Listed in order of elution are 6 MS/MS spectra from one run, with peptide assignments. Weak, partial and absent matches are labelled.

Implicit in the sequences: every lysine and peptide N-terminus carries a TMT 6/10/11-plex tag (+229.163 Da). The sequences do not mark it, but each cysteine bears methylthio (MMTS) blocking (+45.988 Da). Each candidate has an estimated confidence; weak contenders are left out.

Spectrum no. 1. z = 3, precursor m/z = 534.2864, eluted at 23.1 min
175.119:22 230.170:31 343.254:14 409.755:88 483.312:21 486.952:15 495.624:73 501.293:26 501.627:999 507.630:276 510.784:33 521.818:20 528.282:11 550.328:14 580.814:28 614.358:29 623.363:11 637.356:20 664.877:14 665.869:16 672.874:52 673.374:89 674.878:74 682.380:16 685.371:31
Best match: LAS(+79.97)SDKGQTR (prob. 95%); or LASS(+79.97)DKGQTR (prob. 5%)
Too few site-determining ions to place the modification firmly.
Chemical formula: C58[13C]8H116N17[15N]2O24P
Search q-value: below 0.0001
Residues whose order the peaks leave open: A2-S3, S4-D5, K6-T9
Peak assignments, taking the likeliest candidate: 175.119 [y1], 230.170 [intact tag], 343.254 [b1], 409.755 [y5²⁺], 483.312 [b3-H3PO4], 501.627 [parent-H3PO4³⁺], 510.784 [y7²⁺], 521.818 [b6-H3PO4²⁺], 528.282 [parent-H2O³⁺], 550.328 [b7-H3PO4²⁺], 580.814 [y9-H3PO4²⁺], 614.358 [b8-H3PO4²⁺], 664.877 [b9-H3PO4²⁺], 685.371 [b5-H3PO4]

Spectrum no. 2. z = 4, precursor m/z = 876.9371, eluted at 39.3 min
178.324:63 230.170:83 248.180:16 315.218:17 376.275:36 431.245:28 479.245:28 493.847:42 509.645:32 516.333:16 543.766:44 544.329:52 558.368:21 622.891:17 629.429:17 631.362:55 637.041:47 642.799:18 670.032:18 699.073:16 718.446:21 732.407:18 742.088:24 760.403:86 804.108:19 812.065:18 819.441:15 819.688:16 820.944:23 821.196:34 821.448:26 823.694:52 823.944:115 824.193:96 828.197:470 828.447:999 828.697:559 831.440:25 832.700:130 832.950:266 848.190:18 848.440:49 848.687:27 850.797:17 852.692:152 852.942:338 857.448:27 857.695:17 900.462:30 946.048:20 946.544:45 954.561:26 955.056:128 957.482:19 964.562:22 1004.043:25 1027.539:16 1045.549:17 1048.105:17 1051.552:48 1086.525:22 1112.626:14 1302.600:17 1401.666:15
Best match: GGSISEAS(+79.97)GEESVPLGDRGS(+79.97)QEKPRK (prob. 85%)
Chemical formula: C132[13C]12H243N38[15N]3O55P2
Residues whose order the peaks leave open: G1-S3, S8-Q21, P24-R25
Peak assignments: 230.170 [intact tag], 315.218 [y3²⁺], 376.275 [y1], 431.245 [b3], 493.847 [y4²⁺], 516.333 [a4], 544.329 [b4], 558.368 [y5²⁺], 629.429 [y3], 631.362 [b5], 732.407 [a6], 760.403 [b6], 831.440 [b7], 900.462 [b8-H3PO4], 954.561 [y13-H3PO4²⁺], 957.482 [b9-H3PO4], 1086.525 [b10-H3PO4], 1302.600 [b12-H3PO4], 1401.666 [b13-H3PO4]

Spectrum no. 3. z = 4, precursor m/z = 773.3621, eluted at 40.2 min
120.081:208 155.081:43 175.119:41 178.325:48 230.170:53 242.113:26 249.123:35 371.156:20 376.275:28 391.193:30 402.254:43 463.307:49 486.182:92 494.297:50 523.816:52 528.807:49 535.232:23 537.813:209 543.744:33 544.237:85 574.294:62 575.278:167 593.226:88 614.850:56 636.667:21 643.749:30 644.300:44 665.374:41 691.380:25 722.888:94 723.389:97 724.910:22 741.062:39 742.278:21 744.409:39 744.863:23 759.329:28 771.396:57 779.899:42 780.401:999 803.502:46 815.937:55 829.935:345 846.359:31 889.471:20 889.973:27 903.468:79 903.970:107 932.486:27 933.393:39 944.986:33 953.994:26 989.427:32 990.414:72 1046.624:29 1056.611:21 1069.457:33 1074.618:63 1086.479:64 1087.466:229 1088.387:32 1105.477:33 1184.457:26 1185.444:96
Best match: SKEPSSPGTDDVFTPGS(+79.97)SDSPSSQR (prob. 60%); or SKEPSSPGTDDVFTPGSS(+79.97)DSPSSQR (prob. 20%); or SKEPSSPGTDDVFTPGSSDS(+79.97)PSSQR (prob. 10%)
Too few site-determining ions to place the modification firmly.
Peak assignments, taking the likeliest candidate: 120.081 [imm(F)], 155.081 [internal PG], 175.119 [y1], 230.170 [intact tag], 242.113 [internal SPG], 249.123 [internal FT], 371.156 [internal PGTD], 402.254 [b3²⁺], 486.182 [internal PGTDD], 494.297 [b5²⁺], 528.807 [b6-H2O²⁺], 537.813 [b6²⁺], 543.744 [y11-H3PO4²⁺], 574.294 [y5], 614.850 [b8²⁺], 644.300 [y6-NH3], 665.374 [b9²⁺], 722.888 [b10²⁺], 723.389 [b10²⁺ iso1], 759.329 [y7-NH3], 771.396 [b11-H2O²⁺], 780.401 [b11²⁺], 803.502 [b3], 829.935 [b12²⁺], 846.359 [y8-NH3], 903.468 [b13²⁺], 903.970 [b13²⁺ iso1], 944.986 [b14-H2O²⁺], 953.994 [b14²⁺], 989.427 [y10-H3PO4], 1046.624 [a6], 1056.611 [b6-H2O], 1074.618 [b6], 1086.479 [y11-H3PO4], 1184.457 [y11]

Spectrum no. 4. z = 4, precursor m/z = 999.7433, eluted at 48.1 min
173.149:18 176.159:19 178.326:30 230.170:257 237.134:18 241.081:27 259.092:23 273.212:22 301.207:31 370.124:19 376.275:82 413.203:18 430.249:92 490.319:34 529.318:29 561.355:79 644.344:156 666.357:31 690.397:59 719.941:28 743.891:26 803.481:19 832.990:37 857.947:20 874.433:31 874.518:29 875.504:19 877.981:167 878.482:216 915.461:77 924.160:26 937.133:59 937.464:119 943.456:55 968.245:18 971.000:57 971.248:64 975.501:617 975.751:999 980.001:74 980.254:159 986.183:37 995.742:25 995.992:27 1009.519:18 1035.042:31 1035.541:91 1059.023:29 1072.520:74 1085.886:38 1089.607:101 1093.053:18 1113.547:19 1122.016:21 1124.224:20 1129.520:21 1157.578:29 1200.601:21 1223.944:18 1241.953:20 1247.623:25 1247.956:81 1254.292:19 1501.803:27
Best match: AEVDTES(+79.97)GEKVEDQGEPRPSLDAGSAIEANK (prob. 95%)
Chemical formula: C156[13C]12H275N41[15N]3O65P
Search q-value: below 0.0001
Residues whose order the peaks leave open: T5-E6, S7-D13, Q14-E16, P17-R18, P19-D22, A23-S25
Peak assignments: 230.170 [intact tag], 273.212 [a1], 301.207 [b1], 376.275 [y1], 413.203 [internal PSLD], 430.249 [b2], 490.319 [y2], 529.318 [b3], 561.355 [y3], 644.344 [b4], 666.357 [internal PRPSLD], 690.397 [y4], 743.891 [b10-H3PO4²⁺], 803.481 [y5], 857.947 [b12-H3PO4²⁺], 874.433 [b6], 874.518 [y6], 877.981 [y15²⁺], 878.482 [y15²⁺ iso1], 915.461 [b13-H3PO4²⁺], 943.456 [b7-H3PO4], 1035.042 [y18²⁺], 1072.520 [b16-H3PO4²⁺], 1089.607 [y9], 1129.520 [b9-H3PO4], 1247.623 [b19-H3PO4²⁺], 1501.803 [y13]

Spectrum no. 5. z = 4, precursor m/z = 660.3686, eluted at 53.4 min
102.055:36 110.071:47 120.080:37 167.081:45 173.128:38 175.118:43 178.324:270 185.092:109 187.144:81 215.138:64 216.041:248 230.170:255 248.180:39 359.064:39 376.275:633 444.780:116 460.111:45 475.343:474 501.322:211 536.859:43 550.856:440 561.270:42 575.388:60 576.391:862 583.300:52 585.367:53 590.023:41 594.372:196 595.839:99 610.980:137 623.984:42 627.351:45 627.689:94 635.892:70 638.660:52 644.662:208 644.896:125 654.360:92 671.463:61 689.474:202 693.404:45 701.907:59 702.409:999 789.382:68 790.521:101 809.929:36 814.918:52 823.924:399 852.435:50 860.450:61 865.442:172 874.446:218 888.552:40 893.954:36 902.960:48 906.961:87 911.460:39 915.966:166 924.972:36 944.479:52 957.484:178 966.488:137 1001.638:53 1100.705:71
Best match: AKTEIVSTDY(+79.97)TTTLTVK (prob. 85%); or AKTEIVS(+79.97)TDYTTTLTVK (prob. 10%)
Too few site-determining ions to place the modification firmly.
Chemical formula: C106[13C]12H200N22[15N]3O39P
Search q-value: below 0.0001
Residues whose order the peaks leave open: A1-E4
Peak assignments, taking the likeliest candidate: 102.055 [imm(E)], 187.144 [internal TL-CO], 215.138 [internal TL], 216.041 [imm(Y(ph))], 230.170 [intact tag], 359.064 [internal DY(+79.97)], 376.275 [y1], 444.780 [b4²⁺], 460.111 [internal TDY(+79.97)], 475.343 [y2], 501.322 [b5²⁺], 550.856 [b6²⁺], 576.391 [y3], 585.367 [b7-H2O²⁺], 594.372 [b7²⁺], 635.892 [b8-H2O²⁺], 644.896 [b8²⁺], 671.463 [y4-H2O], 689.474 [y4], 693.404 [b9-H2O²⁺], 702.409 [b9²⁺], 790.521 [y5], 814.918 [b10-H2O²⁺], 823.924 [b10²⁺], 865.442 [b11-H2O²⁺], 874.446 [b11²⁺], 888.552 [b4], 915.966 [b12-H2O²⁺], 924.972 [b12²⁺], 966.488 [b13-H2O²⁺], 1001.638 [b5], 1100.705 [b6]

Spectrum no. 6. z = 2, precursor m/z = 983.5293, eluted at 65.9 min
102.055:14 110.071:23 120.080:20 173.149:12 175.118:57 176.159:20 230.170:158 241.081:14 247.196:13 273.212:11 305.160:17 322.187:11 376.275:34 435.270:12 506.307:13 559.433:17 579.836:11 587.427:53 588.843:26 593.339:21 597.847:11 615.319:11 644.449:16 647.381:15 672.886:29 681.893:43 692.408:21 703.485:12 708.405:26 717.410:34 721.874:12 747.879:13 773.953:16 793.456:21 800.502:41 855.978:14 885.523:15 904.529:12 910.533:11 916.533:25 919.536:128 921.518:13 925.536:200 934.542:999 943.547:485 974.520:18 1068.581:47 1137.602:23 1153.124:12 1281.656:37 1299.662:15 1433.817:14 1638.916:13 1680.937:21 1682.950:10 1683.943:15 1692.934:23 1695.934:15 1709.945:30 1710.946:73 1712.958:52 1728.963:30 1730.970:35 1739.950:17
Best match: KGSS(+79.97)FQTVSALFR (prob. 90%); or KGS(+79.97)SFQTVSALFR (prob. 10%)
Too few site-determining ions to place the modification firmly.
Chemical formula: C80[13C]8H143N20[15N]2O26P
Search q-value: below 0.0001
Residues whose order the peaks leave open: S3-S4
Peak assignments, taking the likeliest candidate: 120.080 [imm(F)], 175.118 [y1], 230.170 [intact tag], 305.160 [y2-NH3], 322.187 [y2], 435.270 [y3], 506.307 [y4], 559.433 [a1], 587.427 [b1], 588.843 [b7-H3PO4²⁺], 593.339 [y5], 644.449 [b2], 681.893 [b9-H3PO4²⁺], 692.408 [y6], 703.485 [a3], 717.410 [b10-H3PO4²⁺], 721.874 [b9-H2O²⁺], 773.953 [b11-H3PO4²⁺], 793.456 [y7], 800.502 [b4-H3PO4], 921.518 [y8], 934.542 [parent-H3PO4²⁺], 974.520 [parent-H2O²⁺], 1068.581 [y9], 1137.602 [y10-H3PO4], 1281.656 [y12-H3PO4], 1433.817 [b10-H3PO4]

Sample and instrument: Derived from Mus musculus. The sample: strain: C57BL/6J; material: quadriceps muscle; extract: TiO2 phosphopeptide enrichment (acetyl-lysine flow-through); sex: female; mixed groups: young, aged, aged + Corylin, pooled reference. Proteolysis: trypsin. Run on Orbitrap Fusion Lumos.